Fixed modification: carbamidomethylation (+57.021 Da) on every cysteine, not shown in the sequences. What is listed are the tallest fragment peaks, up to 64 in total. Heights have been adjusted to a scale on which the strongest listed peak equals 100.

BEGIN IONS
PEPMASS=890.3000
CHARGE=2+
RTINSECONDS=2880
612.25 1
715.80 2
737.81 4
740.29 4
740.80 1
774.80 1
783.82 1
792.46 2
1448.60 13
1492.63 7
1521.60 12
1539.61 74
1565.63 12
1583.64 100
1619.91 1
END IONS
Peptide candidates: no reliable match

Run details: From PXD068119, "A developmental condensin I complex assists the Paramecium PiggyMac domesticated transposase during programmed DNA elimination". The analysed material came from Paramecium tetraurelia. Cleaved with trypsin. Instrument | timsTOF Pro 2.